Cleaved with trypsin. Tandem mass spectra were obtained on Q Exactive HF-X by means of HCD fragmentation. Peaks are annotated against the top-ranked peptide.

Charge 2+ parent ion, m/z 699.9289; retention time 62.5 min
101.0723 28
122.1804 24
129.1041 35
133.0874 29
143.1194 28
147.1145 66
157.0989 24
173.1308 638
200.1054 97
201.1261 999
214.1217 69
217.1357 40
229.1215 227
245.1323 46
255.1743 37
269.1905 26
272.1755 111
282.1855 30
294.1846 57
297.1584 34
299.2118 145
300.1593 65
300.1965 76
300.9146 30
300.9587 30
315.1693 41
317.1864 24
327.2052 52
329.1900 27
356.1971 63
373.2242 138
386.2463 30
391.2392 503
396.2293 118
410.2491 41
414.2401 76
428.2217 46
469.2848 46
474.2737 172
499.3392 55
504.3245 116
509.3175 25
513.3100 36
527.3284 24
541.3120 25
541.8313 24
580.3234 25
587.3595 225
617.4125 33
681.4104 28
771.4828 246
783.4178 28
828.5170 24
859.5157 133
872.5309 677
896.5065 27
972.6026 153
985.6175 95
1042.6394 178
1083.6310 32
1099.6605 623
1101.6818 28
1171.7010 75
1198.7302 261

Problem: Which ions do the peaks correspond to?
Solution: 129.1041 int VG-CO, 157.0989 int VG, 173.1308 a2, 201.1261 b2, 214.1217 int VGG, 272.1755 y2, 282.1855 b3-H2O, 300.1593 int TTP, 300.1965 b3, 327.2052 int IVGG, 356.1971 y3-NH3, 373.2242 y3, 386.2463 y7++, 396.2293 b5-H2O, 414.2401 b5, 474.2737 y4, 509.3175 b6-H2O, 513.3100 y10-NH3++, 527.3284 b6, 587.3595 y5, 771.4828 y7, 872.5309 y8, 985.6175 y9, 1042.6394 y10, 1099.6605 y11, 1198.7302 y12

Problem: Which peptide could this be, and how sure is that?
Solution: SIVGGITALLTTPR (very strong)

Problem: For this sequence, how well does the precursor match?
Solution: The computed m/z is 699.9194; the error is therefore +13.6 ppm.

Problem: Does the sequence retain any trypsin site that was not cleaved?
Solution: There are none.

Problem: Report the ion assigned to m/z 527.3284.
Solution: The ion observed at m/z 527.3284 is b6. It represents the first 6 residues (SIVGGI), charge 1+.

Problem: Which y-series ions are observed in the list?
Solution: y2, y3, y4, y5, y7, y8, y9, y10, y11 and y12.